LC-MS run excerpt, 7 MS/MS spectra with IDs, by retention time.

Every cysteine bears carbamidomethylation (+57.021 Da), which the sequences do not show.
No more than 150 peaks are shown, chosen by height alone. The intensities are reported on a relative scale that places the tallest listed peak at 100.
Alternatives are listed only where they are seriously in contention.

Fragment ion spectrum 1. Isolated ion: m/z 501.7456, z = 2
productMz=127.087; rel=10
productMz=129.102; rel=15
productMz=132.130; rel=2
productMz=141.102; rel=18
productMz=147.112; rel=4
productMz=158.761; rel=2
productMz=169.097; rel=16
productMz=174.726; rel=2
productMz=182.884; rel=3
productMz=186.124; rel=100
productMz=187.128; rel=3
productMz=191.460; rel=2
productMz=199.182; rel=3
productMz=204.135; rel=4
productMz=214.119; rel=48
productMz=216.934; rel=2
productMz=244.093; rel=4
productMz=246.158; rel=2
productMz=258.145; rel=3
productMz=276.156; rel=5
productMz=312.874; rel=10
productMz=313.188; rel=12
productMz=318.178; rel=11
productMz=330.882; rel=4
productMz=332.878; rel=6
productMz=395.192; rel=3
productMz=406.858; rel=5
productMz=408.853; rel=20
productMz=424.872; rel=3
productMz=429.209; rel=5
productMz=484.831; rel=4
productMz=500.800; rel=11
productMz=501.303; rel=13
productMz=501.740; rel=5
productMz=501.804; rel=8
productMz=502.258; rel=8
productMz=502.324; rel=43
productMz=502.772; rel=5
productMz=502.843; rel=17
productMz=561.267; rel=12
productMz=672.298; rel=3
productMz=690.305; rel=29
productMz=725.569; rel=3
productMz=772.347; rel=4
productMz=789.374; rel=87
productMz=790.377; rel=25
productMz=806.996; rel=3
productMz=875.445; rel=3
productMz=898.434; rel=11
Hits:
* NVVENENGK, 0.99
Backbone bonds with an ion: 6 of 8 | Source protein: Polyadenylate-binding protein 1-A (pabpc1A, Q54BM2) | Position in protein: 243-251
Marked peaks:
ion	m/z
a2	186.124
y7	789.374
b2	214.119
y6	690.305
y7+i	790.377
y1-H2O	129.102
y5	561.267
b3	313.188
y3	318.178
y4-H2O	429.209
y1	147.112
y7-NH3	772.347
y2	204.135
int. EN	244.093
y7²⁺	395.192
y6-H2O	672.298
a2+i	187.128

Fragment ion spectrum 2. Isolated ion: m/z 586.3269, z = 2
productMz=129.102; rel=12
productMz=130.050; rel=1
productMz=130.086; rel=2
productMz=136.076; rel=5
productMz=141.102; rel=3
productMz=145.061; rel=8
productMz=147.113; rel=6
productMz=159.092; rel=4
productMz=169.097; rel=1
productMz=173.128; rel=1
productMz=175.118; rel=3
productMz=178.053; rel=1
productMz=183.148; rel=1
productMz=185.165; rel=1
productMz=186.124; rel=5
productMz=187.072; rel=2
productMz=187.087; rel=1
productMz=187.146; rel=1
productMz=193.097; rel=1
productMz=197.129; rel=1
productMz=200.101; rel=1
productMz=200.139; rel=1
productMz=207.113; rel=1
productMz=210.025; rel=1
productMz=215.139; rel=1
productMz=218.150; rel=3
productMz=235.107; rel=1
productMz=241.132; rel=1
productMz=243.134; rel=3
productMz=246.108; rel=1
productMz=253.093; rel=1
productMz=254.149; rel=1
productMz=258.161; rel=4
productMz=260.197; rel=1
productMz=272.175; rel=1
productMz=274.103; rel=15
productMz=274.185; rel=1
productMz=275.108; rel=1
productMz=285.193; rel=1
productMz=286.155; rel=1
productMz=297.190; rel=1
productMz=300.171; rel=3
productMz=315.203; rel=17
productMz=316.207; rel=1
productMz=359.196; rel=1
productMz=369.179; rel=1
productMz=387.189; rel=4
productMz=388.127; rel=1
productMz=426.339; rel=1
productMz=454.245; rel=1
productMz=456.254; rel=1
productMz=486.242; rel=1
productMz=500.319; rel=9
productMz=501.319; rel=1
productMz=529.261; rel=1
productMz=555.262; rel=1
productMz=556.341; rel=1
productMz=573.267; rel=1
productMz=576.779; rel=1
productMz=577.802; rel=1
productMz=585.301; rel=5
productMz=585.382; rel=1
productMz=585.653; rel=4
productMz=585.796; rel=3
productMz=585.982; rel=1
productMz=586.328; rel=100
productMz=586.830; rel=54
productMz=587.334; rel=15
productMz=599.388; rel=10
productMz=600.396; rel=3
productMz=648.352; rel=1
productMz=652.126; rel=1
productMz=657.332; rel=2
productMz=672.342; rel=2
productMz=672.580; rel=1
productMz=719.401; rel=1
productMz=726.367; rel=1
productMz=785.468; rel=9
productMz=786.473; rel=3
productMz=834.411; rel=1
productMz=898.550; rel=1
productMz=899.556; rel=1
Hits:
* SGELWVGKPAK, 0.99
Backbone bonds with an ion: 8 of 10 | Source protein: Bacterial transferase hexapeptide repeat-containing protein (DDB_G0278597, Q54YS4) | Position in protein: 207-217
Marked peaks:
ion	m/z
p²⁺	586.328
p²⁺+i	586.830
y3	315.203
p²⁺+2i	587.334
b3	274.103
y1-H2O	129.102
y6	599.388
y5	500.319
y7	785.468
b2	145.061
y1	147.113
int. GK	186.124
Imm-W	159.092
int. WV-CO	258.161
b4	387.189
int. LW	300.171
y2	218.150
y6+i	600.396
int. EL	243.134
int. PA-CO	141.102
y7+i	786.473
b6	672.342
y1-NH3	130.086
int. GE	187.072
int. EL-CO	215.139
b5	573.267
int. LW-CO	272.175
y8	898.550
y3-H2O	297.190
y5+i	501.319
int. WV	286.155
int. PA	169.097
int. VGK	285.193
y8+i	899.556
y3+i	316.207
b3+i	275.108
a3	246.108
b4-H2O	369.179
y2-H2O	200.139

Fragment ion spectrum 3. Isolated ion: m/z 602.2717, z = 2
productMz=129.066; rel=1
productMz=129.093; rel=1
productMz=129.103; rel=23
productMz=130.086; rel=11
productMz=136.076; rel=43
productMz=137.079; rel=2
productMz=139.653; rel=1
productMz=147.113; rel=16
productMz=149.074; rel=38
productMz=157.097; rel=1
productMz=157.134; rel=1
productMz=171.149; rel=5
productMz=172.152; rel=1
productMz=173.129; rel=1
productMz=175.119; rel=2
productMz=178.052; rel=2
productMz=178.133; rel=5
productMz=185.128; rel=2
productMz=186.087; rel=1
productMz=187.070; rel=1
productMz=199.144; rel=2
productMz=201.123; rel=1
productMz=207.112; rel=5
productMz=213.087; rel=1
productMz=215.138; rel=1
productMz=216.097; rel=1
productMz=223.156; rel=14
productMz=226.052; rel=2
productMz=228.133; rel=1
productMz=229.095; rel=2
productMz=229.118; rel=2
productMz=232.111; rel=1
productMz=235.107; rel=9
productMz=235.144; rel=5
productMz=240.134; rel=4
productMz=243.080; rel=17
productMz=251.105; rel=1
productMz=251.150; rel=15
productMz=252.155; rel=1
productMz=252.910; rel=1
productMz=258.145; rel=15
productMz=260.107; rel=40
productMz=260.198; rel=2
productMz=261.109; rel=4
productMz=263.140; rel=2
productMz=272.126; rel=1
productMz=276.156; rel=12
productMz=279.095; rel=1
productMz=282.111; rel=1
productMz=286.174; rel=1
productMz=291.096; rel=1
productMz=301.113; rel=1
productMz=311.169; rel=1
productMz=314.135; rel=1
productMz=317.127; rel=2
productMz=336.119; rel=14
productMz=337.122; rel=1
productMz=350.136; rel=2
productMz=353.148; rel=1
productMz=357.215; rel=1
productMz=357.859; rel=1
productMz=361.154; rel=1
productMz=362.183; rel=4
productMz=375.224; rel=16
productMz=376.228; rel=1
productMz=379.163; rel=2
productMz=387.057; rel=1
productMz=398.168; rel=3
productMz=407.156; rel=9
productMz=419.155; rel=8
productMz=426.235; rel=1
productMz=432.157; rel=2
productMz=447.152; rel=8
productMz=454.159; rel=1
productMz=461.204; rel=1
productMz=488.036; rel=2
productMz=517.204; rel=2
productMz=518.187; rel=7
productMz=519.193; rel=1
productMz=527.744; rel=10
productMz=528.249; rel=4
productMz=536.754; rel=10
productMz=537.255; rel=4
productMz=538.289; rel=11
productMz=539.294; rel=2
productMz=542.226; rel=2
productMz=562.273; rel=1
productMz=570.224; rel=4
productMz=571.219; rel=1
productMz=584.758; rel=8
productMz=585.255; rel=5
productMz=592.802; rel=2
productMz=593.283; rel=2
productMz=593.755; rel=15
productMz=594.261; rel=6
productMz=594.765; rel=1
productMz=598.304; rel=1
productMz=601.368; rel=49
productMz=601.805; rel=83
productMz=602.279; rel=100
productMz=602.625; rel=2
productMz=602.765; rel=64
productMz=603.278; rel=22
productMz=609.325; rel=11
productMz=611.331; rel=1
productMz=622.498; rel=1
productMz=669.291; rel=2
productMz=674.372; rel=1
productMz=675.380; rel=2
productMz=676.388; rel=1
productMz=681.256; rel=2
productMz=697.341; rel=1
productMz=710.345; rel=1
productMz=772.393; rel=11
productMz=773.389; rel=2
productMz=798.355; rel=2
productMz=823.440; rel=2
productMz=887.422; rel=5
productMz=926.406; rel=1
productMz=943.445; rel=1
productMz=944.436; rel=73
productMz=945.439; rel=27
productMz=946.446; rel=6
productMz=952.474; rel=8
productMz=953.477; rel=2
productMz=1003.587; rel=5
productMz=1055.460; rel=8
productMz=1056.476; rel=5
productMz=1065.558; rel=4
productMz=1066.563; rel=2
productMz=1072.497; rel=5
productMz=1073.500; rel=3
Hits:
* MQGDYAYVEK, 0.99
Backbone bonds with an ion: 9 of 9 | Source protein: Uncharacterized protein DDB_G0288155 (DDB_G0288155, Q54JC2) | Position in protein: 28-37
Marked peaks:
ion	m/z
y8	944.436
Imm-Y	136.076
b2	260.107
y8+i	945.439
y1-H2O	129.103
b2-NH3	243.080
y1	147.113
y3	375.224
y2-H2O	258.145
p-NH3²⁺	593.755
int. GDY	336.119
y2	276.156
y6	772.393
y1-NH3	130.086
y5	609.325
y4	538.289
y9-H2O²⁺	527.744
y9²⁺	536.754
int. GDYA	407.156
int. YA	235.107
y9-NH3	1055.460
p-NH3²⁺+i	594.261
y8+2i	946.446
y7	887.422
y9	1072.497
int. YV-CO	235.144
int. YA-CO	207.112
y9-H2O²⁺+i	528.249
b2+i	261.109
y9²⁺+i	537.255
y9+i	1073.500
y4+i	539.294
b3	317.127
b4	432.157
int. DYA	350.136
int. VE	229.118
Imm-Y+i	137.079
int. YV	263.140
int. QG	186.087
p-NH3²⁺+2i	594.765
a2	232.111
int. QGD	301.113
y3-H2O	357.215
y3+i	376.228
int. VE-CO	201.123
int. GDY+i	337.122

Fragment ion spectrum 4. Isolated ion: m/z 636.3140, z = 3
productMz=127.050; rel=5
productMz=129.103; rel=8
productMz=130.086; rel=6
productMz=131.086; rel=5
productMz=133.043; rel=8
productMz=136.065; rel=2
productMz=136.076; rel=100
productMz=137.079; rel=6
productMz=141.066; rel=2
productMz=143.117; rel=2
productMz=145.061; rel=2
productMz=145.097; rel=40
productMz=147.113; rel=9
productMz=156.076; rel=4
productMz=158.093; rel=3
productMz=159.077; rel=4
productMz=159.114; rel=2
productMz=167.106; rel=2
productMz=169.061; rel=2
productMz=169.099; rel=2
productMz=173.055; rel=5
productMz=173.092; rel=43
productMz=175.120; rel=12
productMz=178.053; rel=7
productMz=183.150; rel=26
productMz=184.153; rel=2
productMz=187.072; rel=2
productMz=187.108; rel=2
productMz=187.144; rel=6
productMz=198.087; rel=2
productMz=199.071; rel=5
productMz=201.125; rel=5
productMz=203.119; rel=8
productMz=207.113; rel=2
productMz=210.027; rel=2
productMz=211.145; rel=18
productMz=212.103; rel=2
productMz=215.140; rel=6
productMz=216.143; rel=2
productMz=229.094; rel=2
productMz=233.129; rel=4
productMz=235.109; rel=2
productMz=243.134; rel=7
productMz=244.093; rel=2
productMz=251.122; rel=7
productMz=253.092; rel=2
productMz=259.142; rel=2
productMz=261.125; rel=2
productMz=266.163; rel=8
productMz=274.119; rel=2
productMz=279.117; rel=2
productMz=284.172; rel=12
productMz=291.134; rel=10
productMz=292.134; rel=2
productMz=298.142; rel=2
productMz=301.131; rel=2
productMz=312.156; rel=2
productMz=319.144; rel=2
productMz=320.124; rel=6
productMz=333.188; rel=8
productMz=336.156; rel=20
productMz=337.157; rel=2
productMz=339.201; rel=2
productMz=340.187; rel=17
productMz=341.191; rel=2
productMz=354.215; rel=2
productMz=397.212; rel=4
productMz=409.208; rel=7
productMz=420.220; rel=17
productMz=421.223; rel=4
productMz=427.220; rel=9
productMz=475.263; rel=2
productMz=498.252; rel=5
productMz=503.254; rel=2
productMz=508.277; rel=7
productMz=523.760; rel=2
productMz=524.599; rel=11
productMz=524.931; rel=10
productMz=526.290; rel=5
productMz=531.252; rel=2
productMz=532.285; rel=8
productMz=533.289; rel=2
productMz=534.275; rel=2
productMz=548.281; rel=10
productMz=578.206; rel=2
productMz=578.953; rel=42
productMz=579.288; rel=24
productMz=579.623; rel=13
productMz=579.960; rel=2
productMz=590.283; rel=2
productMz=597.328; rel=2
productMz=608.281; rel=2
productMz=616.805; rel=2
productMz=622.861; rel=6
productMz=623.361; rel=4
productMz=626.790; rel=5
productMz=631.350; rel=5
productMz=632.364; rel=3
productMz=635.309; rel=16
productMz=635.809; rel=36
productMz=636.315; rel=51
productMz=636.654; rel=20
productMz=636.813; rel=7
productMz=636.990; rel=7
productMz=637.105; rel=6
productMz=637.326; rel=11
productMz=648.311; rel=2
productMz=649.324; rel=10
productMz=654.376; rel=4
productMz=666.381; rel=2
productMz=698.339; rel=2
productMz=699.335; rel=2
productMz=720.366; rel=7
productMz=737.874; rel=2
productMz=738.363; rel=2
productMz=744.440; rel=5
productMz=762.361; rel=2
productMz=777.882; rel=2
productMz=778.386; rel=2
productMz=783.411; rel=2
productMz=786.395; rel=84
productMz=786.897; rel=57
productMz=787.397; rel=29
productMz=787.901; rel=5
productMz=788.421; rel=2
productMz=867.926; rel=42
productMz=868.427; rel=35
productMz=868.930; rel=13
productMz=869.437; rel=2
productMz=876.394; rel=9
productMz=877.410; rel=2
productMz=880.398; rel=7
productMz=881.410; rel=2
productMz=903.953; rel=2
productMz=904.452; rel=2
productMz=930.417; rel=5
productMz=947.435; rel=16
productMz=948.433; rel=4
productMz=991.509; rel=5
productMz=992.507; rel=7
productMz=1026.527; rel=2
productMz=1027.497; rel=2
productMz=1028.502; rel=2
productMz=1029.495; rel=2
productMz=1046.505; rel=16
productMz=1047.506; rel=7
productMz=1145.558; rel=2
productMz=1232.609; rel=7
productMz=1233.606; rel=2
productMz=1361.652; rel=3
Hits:
* TAYPLESVVANNNSYHK, 0.99
Backbone bonds with an ion: 12 of 16 | Source protein: LIM domain-containing protein E (limE, O60952) | Position in protein: 13-29
Marked peaks:
ion	m/z
Imm-Y	136.076
y14²⁺	786.395
y14²⁺+i	786.897
p³⁺	636.315
b2	173.092
y15²⁺	867.926
y15³⁺	578.953
a2	145.097
y15²⁺+i	868.427
y14²⁺+2i	787.397
int. PL-CO	183.150
y15³⁺+i	579.288
p³⁺+i	636.654
b3	336.156
int. PL	211.145
int. PLE	340.187
y8	947.435
y9	1046.505
y15²⁺+2i	868.930
y15³⁺+2i	579.623
y2	284.172
y14³⁺	524.599
p³⁺+3i	637.326
y14³⁺+i	524.931
y7	876.394
y1	147.113
int. PLES	427.220
y2-H2O	266.163
y1-H2O	129.103
p³⁺+2i	636.990
y9+i	1047.506
int. LE	243.134
y11	1232.609
Imm-Y+i	137.079
y1-NH3	130.086
int. LE-CO	215.140
y14²⁺+3i	787.901
y8-NH3	930.417
int. PLESV	526.290
y8+i	948.433
int. YP-CO	233.129
y12	1361.652
b7	762.361
y15²⁺+3i	869.437
y15³⁺+3i	579.960
y5	648.311
int. PL-CO+i	184.153
y13²⁺	737.874
b3+i	337.157
y14-NH3²⁺+i	778.386
y11+i	1233.606
y14-NH3²⁺	777.882
int. SV-CO	159.114
int. SV	187.108
int. NN	229.094
y9²⁺	523.760
int. PLE+i	341.191
int. YH	301.131
int. YP	261.125
y11²⁺	616.805
int. AY	235.109
int. AY-CO	207.113
int. YPLE	503.254
int. LE-CO+i	216.143
Probable co-eluting peptide: GDADQWVTSYK/2 at m/z 635.29, with b2 173.055, b3 244.093, y3 397.212, y5 597.328, y6 783.411

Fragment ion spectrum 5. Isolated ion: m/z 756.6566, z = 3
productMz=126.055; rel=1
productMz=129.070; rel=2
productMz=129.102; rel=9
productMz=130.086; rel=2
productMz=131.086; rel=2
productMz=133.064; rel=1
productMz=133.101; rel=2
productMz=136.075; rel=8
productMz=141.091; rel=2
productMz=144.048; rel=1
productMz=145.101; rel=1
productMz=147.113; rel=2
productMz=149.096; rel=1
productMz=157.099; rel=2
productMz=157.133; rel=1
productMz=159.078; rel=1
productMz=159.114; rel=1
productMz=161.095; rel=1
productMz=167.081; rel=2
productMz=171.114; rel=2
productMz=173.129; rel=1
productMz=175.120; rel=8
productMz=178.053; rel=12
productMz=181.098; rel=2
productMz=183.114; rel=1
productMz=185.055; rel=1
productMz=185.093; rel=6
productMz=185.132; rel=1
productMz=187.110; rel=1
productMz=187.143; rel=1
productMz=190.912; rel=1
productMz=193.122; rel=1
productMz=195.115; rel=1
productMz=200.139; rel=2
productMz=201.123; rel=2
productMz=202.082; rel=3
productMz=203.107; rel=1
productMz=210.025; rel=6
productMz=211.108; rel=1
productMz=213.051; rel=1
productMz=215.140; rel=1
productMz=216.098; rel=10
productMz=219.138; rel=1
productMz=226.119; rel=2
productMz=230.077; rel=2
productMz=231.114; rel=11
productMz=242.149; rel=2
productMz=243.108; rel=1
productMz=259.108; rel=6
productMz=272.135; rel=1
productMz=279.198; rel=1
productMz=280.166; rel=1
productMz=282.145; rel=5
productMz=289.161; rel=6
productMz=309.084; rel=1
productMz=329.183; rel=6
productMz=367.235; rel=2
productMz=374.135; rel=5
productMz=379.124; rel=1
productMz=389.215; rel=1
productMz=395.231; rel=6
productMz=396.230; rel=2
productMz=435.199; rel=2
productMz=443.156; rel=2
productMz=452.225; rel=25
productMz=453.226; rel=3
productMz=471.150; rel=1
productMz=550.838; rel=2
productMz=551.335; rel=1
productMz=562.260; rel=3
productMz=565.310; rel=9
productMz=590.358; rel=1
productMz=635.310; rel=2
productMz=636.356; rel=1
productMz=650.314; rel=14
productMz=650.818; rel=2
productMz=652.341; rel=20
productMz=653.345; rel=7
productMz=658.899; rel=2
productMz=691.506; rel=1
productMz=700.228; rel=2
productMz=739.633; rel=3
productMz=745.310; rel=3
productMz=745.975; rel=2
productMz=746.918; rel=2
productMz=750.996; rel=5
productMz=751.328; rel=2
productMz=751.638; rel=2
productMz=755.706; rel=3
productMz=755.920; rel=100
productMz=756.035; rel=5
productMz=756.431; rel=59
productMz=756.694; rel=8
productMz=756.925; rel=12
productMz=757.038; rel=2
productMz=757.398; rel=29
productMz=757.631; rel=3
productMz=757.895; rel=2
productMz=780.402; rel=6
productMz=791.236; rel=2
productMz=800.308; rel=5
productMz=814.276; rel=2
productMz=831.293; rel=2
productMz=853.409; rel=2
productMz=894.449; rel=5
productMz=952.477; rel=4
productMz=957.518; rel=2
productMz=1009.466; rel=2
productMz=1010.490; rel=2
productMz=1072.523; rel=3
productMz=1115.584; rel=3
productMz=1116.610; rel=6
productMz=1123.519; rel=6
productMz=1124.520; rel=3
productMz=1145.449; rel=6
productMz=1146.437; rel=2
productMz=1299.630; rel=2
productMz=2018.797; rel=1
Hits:
* (pyro)-QFDDNNNSNINDNQSIYNR, 0.99
Backbone bonds with an ion: 12 of 18 | Source protein: Nuclear pore complex protein DDB_G0274915 (DDB_G0274915, Q555D2) | Position in protein: 326-344
Marked peaks:
ion	m/z
y3	452.225
y5	652.341
a2	231.114
int. QS	216.098
y4	565.310
y1	175.120
Imm-Y	136.075
y5+i	653.345
y9	1123.519
y2	289.161
b2	259.108
y6	780.402
b10	1145.449
int. QSI	329.183
b3	374.135
y7	894.449
int. NS	202.082
y9²⁺	562.260
y3+i	453.226
y9+i	1124.520
b7	831.293
int. DN	230.077
y8	1009.466
y5-NH3	635.310
b7-NH3	814.276
b6-NH3	700.228
int. SI	201.123
y3-NH3	435.199
y2-NH3	272.135
int. NQ	243.108
int. SI-H2O	183.114
int. SI-CO	173.129
b4-H2O	471.150

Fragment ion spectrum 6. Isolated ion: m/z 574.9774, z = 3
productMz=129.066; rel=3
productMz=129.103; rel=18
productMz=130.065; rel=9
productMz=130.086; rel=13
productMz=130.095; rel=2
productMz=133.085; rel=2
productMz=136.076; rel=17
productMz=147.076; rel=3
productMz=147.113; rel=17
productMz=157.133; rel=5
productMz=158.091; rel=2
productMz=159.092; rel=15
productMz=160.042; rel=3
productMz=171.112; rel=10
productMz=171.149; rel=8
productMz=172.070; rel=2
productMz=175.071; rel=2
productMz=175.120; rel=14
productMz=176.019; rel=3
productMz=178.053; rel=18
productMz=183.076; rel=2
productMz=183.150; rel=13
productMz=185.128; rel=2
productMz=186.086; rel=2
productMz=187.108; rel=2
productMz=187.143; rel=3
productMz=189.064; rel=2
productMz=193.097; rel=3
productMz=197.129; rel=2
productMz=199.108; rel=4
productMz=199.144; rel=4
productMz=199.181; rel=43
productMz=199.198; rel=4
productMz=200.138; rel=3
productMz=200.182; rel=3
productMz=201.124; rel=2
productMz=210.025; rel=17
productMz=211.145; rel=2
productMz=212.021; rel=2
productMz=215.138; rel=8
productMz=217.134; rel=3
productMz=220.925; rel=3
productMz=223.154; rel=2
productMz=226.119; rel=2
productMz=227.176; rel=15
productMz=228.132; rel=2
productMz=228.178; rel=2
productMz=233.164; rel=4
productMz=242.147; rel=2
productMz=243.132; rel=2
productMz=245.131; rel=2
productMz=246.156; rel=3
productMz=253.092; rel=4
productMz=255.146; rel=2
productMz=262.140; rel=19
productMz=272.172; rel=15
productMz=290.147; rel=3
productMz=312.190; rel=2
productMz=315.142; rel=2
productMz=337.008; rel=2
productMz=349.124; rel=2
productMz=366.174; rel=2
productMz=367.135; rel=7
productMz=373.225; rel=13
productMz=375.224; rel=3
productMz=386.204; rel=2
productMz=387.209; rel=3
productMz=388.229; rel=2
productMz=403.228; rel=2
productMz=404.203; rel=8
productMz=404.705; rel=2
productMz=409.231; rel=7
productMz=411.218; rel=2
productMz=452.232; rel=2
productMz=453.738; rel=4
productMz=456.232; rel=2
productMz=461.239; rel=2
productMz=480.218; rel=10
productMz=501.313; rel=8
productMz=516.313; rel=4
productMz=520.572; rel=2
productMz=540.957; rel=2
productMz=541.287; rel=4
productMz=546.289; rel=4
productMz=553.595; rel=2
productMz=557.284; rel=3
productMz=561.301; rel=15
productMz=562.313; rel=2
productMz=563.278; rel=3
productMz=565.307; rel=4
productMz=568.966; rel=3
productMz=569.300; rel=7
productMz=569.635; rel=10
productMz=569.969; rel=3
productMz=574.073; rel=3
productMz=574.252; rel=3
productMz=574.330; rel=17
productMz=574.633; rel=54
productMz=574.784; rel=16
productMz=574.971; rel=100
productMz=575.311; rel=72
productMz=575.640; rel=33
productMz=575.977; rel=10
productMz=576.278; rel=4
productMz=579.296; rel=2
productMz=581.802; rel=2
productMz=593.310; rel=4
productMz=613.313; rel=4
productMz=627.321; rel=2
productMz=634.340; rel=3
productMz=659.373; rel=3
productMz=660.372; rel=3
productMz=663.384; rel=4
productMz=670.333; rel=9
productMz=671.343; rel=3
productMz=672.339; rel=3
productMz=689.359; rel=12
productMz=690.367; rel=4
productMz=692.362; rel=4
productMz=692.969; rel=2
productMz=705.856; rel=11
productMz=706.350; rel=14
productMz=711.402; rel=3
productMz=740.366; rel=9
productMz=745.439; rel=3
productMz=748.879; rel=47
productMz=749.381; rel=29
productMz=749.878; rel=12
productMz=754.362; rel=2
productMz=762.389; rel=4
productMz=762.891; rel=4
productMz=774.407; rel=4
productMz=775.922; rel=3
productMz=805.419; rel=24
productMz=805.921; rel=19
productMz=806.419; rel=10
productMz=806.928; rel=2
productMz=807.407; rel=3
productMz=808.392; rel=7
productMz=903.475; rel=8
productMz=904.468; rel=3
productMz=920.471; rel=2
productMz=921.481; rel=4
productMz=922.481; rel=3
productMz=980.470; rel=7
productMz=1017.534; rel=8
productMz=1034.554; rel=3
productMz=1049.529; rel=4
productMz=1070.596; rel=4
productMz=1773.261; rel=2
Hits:
* ILNDHLNTLQWIDK, 0.99
Backbone bonds with an ion: 11 of 13 | Source protein: Nuclear pore protein (nup62, Q86IX4) | Position in protein: 673-686
Marked peaks:
ion	m/z
y12²⁺	748.879
a2	199.181
y12²⁺+i	749.381
y13²⁺	805.419
y2	262.140
y13²⁺+i	805.921
y1-H2O	129.103
y1	147.113
Imm-W	159.092
y4	561.301
b2	227.176
y1-NH3	130.086
y5	689.359
y12²⁺+2i	749.878
p-NH3³⁺+i	569.635
y13²⁺+2i	806.419
int. LNDH	480.218
y12-NH3²⁺	740.366
b8-H2O	903.475
y8	1017.534
p-NH3³⁺	569.300
int. NDH	367.135
b5	593.310
b8	921.481
a5	565.307
y5+i	690.367
y10²⁺	634.340
b9	1034.554
y5-NH3	672.339
p-H2O³⁺	568.966
b8+i	922.481
a2+i	200.182
y3	375.224
p-NH3³⁺+2i	569.969
y13²⁺+3i	806.928
b8-H2O²⁺	452.232
b8²⁺	461.239
b2+i	228.178

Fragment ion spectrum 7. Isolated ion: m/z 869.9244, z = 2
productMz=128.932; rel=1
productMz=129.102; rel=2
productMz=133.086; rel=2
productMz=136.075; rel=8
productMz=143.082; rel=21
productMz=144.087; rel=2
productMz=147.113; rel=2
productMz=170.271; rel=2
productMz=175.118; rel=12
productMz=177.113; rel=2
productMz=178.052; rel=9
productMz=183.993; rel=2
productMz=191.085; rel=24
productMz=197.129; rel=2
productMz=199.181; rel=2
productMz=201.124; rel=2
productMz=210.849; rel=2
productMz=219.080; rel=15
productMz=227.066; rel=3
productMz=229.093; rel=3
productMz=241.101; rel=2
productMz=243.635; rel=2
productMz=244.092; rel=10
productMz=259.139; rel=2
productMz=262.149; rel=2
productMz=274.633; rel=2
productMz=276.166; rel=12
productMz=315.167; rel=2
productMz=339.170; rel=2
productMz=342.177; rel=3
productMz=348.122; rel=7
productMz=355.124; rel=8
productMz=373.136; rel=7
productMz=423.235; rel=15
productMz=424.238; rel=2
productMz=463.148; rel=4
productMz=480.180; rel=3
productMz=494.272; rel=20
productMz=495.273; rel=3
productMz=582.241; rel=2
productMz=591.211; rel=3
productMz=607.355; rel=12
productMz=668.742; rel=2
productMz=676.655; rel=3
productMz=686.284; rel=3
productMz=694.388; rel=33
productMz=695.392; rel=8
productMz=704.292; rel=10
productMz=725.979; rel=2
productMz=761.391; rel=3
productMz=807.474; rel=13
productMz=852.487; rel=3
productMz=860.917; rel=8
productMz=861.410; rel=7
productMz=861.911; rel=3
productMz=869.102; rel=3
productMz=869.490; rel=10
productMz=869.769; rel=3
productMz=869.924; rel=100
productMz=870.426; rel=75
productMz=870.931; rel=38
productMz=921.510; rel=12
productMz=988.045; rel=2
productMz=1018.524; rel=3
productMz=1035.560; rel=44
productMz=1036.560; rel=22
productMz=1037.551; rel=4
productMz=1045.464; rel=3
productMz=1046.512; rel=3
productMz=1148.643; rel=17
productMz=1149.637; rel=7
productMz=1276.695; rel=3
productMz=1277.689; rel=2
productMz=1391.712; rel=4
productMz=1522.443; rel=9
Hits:
* SMEDQINNLSLAFTR, 0.99
Backbone bonds with an ion: 13 of 14
Marked peaks:
ion	m/z
p²⁺	869.924
p²⁺+i	870.426
y9	1035.560
p²⁺+2i	870.931
y6	694.388
a2	191.085
y9+i	1036.560
y4	494.272
y10	1148.643
y3	423.235
b2	219.080
y7	807.474
y1	175.118
y8	921.510
y5	607.355
y2	276.166
int. DQ	244.092
b6	704.292
p-H2O²⁺	860.917
y6+i	695.392
int. EDQ-H2O	355.124
y10+i	1149.637
int. EDQ	373.136
b3	348.122
y12	1391.712
b4	463.148
y11	1276.695
b5	591.211
int. INN	342.177
y9-NH3	1018.524
y4+i	495.273
b9	1045.464
int. NN	229.093
b6-H2O	686.284
int. LS	201.124
y11+i	1277.689
y2-NH3	259.139
y3+i	424.238
int. NLS	315.167

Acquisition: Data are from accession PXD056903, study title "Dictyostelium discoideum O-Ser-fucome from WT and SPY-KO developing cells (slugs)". Material from Dictyostelium discoideum was analysed. Recorded for this sample: strain: AX3; genotype: wild type; treatment: immunoprecipitation with anti-O-Ser-fucose antibody; extract: anti-FOS immunoprecipitate. Enzyme: trypsin. Fragment spectra were generated by HCD and measured on Q Exactive Plus.